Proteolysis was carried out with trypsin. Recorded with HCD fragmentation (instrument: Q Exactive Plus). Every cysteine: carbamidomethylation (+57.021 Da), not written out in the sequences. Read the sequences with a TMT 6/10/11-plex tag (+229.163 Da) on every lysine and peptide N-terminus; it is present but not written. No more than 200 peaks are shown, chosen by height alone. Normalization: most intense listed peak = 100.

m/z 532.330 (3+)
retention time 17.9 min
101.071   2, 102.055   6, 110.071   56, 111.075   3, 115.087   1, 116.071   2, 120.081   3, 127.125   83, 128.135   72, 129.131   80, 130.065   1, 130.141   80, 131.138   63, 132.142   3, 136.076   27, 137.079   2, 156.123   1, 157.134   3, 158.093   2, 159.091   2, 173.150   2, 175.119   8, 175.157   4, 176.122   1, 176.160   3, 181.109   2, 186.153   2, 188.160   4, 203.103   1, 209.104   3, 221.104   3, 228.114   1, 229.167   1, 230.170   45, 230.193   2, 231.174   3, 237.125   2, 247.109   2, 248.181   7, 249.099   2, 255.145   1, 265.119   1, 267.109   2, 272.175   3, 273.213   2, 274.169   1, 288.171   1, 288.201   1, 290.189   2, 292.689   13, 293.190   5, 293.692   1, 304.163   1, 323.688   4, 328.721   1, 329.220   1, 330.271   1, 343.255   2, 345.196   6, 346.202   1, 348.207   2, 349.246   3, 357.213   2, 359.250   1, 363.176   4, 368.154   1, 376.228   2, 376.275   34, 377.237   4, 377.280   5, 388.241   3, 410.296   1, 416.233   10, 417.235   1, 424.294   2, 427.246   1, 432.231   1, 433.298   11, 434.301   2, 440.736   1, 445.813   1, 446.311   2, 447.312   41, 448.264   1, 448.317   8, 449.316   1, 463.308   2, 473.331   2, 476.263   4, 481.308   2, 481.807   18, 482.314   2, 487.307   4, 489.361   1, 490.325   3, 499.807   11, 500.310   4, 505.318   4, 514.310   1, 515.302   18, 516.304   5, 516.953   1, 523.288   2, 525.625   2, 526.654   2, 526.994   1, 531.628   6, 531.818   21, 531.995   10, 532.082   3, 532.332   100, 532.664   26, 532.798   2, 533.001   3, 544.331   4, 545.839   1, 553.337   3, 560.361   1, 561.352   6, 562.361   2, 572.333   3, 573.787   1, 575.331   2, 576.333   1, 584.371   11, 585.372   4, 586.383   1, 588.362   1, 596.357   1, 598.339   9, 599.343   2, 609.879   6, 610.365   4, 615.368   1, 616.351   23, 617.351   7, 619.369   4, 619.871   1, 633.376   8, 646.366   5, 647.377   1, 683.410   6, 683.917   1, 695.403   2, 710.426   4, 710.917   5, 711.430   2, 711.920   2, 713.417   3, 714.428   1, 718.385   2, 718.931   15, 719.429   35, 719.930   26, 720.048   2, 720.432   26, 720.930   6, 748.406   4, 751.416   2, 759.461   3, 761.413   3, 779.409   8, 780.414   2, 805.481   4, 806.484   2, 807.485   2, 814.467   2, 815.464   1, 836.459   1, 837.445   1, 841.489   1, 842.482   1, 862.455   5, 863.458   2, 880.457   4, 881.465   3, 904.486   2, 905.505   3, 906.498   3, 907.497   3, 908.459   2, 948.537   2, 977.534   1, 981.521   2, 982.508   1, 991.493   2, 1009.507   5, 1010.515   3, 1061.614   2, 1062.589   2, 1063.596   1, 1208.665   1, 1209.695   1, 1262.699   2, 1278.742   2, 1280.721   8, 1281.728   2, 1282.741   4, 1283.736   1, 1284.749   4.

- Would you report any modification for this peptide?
  Nope.

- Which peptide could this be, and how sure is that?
  FLKDQEK (very strong)

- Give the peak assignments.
  y1 = 376.275; y2 = 505.318; y3 = 633.376; y4 = 748.406; y5++ = 553.337; y6++ = 609.879; b1 = 377.237; b2 = 490.325; b3++ = 424.294; b4++ = 481.807; b5++ = 545.839; b6++ = 610.365; y1-NH3 = 359.250; y2-H2O = 487.307; y3-H2O = 615.368; y3-NH3 = 616.351; y5-H2O++ = 544.331; a1 = 349.246; precursor-NH3+++ = 526.654; precursor+++ = 532.332; Q immonium = 101.071; E immonium = 102.055; F immonium = 120.081; intact tag = 230.170; tag reporter = 127.125; tag reporter = 128.135; tag reporter = 129.131; tag reporter = 130.141; tag reporter = 131.138; tag reporter iso1 = 132.142; intact tag iso1 = 231.174; y1 iso1 = 377.280; precursor+++ iso1 = 532.664; precursor+++ iso2 = 533.001; y3-NH3 iso1 = 617.351

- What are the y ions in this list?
  y1, y2, y3, y4, y5 and y6.

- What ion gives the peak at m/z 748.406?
  m/z 748.406: y4, the last 4 residues (DQEK), charge 1+.

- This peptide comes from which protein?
  DNA-dependent protein kinase catalytic subunit (PRKDC, Q8QGX4), residues 2737 to 2743.